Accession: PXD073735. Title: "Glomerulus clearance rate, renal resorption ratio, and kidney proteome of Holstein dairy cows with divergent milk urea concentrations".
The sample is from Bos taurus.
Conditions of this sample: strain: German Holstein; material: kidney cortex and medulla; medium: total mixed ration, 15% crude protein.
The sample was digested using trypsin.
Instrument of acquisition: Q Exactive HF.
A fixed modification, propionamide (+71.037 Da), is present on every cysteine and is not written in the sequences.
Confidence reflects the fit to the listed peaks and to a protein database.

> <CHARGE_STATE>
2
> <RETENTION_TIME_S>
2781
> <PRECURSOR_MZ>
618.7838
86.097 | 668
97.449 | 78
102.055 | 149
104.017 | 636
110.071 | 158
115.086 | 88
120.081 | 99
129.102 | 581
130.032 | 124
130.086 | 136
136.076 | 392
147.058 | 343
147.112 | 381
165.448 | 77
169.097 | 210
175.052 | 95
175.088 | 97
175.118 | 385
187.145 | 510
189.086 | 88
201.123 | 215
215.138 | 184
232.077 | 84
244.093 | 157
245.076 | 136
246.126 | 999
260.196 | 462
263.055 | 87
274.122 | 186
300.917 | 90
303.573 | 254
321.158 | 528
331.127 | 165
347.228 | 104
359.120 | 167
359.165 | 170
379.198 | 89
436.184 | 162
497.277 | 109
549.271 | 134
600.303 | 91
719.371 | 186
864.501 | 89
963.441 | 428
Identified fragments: {"y1": 147.112, "y2": 321.158, "y3": 436.184, "y4": 549.271, "y6": 719.371, "y8": 963.441, "b2": 274.122, "y1-H2O": 129.102, "y1-NH3": 130.086, "a1": 147.058, "a2": 246.126, "immonium L/I": 86.097, "immonium E": 102.055}
Match: CVDEGLLDCK
ID confidence: confident, 99%
Organism: Bos taurus
Observed mass: 1235.553 Da